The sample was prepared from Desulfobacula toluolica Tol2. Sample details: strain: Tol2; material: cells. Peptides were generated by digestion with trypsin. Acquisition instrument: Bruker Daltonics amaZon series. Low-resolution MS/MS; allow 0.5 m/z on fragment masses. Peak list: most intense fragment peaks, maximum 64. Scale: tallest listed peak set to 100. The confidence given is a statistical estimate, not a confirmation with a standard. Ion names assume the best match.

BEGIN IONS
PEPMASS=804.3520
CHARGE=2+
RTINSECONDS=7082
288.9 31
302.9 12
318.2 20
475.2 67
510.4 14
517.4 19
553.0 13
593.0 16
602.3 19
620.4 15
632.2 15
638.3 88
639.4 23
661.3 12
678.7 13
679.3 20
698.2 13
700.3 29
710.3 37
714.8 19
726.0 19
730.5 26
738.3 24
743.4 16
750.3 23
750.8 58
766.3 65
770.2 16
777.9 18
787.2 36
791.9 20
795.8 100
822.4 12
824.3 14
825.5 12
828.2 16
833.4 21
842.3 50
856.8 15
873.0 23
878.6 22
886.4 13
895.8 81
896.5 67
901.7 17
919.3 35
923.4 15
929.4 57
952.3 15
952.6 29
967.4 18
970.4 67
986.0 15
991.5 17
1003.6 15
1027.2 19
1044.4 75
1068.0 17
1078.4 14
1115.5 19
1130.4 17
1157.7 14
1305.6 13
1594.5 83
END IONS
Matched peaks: y3+ 475.2, y4+ 638.3, y5+ 766.3, y6+ 929.4, y7+ 1044.4, y10++ 710.3, b6+ 679.3, b7+ 842.3, b8+ 970.4, b3-H2O+ 318.2, b6-H2O+ 661.3, b7-H2O+ 824.3, b8-H2O+ 952.3, y4+ 13C 639.4
Match: TSFDLDYQYWNR
Estimated probability: 99%
PTMs: none | Elemental formula: C74H98N18O23 | Intensity explained: 33% | Source protein: Conserved uncharacterized protein (TOL2_C07730, K0NDG7) | Residues: 207-218 | Species: Desulfobacula toluolica | Observed mass: 1606.689 Da | Residues the ladder does not order: T1-S2, F3-L5, W10-R12